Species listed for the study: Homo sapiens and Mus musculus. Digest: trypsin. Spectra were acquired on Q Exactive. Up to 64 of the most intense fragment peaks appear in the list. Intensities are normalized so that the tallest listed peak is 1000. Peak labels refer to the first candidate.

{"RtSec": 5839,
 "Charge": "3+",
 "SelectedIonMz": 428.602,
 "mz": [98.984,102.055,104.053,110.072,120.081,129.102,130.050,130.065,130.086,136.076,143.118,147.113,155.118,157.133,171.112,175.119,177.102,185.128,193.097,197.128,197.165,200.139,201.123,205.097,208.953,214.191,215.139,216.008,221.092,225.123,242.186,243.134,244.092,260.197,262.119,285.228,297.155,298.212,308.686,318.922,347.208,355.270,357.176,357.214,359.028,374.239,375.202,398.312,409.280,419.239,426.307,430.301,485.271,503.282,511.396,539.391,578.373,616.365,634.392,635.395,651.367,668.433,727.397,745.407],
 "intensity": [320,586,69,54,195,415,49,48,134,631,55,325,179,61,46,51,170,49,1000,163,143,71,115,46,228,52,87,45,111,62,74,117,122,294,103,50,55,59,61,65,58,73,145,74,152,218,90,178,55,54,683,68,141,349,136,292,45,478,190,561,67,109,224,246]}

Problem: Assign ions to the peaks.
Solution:
147.113  y1 +K
260.197  y2 +L
374.239  y3 +N
503.282  y4 +E
616.365  y5 +L
308.686  y5(2+)
745.407  y6 +E
242.186  b2 +KI
355.270  b3 +L
426.307  b4 +A
539.391  b5 +I
668.433  b6 +E
129.102  y1-H2O
130.086  y1-NH3
357.214  y3-NH3
485.271  y4-H2O
727.397  y6-H2O
409.280  b4-NH3
214.191  a2
398.312  a4
511.396  a5
298.212  ILA internal
357.176  LEN internal
102.055  imm. E

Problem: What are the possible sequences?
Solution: KILAIELENLK (0.99)